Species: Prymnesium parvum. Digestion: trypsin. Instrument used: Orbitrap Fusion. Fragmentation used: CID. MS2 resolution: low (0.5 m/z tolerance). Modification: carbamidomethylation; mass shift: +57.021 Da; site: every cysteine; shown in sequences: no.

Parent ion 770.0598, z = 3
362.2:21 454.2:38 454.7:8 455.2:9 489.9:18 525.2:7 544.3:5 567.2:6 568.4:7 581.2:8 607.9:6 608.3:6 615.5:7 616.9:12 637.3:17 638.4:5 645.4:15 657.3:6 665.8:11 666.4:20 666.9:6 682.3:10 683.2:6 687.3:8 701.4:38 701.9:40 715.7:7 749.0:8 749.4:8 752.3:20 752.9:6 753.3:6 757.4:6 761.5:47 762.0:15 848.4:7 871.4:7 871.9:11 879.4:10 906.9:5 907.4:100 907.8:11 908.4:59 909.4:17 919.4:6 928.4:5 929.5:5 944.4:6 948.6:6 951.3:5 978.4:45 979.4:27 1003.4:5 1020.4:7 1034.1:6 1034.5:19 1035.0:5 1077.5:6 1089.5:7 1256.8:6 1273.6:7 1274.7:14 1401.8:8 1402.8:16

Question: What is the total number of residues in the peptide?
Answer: 21 residues long.

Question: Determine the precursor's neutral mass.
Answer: Mass (neutral) 2307.158 Da, computed as (m/z − 1.00728) × 3.

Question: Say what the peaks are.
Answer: 682.3 [y5]; 907.4 [y7 +PQ]; 454.2 [y7++]; 978.4 [y8 +A]; 489.9 [y8++]; 1077.5 [y9 +V]; 687.3 [y12++ +PQA]; 871.4 [y16++]; 1034.1 [y19++ +PLD]; 567.2 [b5]; 581.2 [b11++]; 666.4 [b13++ +AV]; 1401.8 [b14 +A]; 701.4 [b14++]; 979.4 [y8 13C]

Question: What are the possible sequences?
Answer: LKPLDPTLGPQAVAPQAM[Oxidation]ECR
Conf.: 99%

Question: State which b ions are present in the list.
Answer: b5, b11, b13 and b14.